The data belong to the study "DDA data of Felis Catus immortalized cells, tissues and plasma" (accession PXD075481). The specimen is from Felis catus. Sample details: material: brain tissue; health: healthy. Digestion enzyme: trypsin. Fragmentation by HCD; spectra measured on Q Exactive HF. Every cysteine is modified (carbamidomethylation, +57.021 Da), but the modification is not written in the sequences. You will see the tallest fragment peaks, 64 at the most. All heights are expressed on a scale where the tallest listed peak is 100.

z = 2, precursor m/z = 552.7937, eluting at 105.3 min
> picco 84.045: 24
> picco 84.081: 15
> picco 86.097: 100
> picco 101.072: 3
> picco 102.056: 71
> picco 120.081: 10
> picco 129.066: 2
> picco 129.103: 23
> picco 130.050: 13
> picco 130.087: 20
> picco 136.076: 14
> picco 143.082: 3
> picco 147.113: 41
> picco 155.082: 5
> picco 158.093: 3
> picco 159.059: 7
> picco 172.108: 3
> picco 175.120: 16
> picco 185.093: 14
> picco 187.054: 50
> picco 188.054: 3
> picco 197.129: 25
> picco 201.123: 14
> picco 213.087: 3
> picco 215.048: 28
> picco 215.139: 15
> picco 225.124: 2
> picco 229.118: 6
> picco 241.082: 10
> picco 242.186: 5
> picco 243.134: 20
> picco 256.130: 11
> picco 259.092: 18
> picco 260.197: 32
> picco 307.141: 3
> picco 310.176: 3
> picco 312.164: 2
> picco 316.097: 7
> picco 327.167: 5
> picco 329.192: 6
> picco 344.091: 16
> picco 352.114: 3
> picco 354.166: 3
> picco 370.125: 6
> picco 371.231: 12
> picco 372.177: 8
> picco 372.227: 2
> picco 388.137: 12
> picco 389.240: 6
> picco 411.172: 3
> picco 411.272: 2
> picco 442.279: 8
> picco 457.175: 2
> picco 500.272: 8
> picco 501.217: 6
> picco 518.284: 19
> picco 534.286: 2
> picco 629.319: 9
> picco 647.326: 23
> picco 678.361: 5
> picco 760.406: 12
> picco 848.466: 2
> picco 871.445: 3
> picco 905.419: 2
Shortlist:
1. EELEKLESK (80%)
Neutral mass: 1103.573 Da
Ion assignments:
84.045 → immonium E-H2O
84.081 → immonium K-NH3
86.097 → immonium L/I
102.056 → a1
129.103 → y1-H2O
130.087 → y1-NH3
147.113 → y1
241.082 → b2-H2O
259.092 → b2
354.166 → b3-H2O
371.231 → internal-LEK
372.177 → b3
500.272 → internal-ELEK
501.217 → b4
629.319 → b5
871.445 → b7